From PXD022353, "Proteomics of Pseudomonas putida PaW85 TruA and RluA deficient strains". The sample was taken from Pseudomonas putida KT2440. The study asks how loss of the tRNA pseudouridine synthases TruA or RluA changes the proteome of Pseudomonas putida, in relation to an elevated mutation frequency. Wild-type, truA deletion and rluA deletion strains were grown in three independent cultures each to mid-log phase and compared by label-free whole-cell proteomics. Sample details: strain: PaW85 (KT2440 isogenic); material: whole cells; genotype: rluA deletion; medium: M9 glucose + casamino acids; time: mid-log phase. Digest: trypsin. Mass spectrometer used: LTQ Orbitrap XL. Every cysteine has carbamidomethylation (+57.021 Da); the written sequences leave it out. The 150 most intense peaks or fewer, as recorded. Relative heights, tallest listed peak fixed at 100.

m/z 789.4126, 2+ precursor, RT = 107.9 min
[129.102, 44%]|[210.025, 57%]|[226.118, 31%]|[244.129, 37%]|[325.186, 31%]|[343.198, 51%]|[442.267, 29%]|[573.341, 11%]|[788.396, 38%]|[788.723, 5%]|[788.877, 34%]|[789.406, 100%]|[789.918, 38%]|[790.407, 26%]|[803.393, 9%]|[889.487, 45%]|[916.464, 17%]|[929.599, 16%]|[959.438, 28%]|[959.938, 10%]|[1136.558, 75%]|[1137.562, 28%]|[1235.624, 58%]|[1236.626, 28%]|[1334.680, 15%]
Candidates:
1. DKVVGYIDDGVAAGAK 0.90
Molecular formula: C69H112N18O24
Mass error: +0.6 ppm
Matched intensity: 54%
Backbone bonds with an ion: 6 of 15
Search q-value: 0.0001
Protein match: methylmalonate-semialdehyde dehydrogenase (CoA acylating) (mmsA-I, Q88Q97)
Protein's organism: Pseudomonas putida
Precursor neutral mass: 1576.811 Da
Explained peaks: 1136.558 [y12], 1235.624 [y13], 343.198 [b3], 129.102 [y1-18], 244.129 [b2], 226.118 [b2-18], 325.186 [b3-18], 442.267 [b4], 1236.626 [y13 iso1], 1137.562 [y12 iso1], 916.464 [y10], 1334.680 [y14], 573.341 [y7], 803.393 [y9]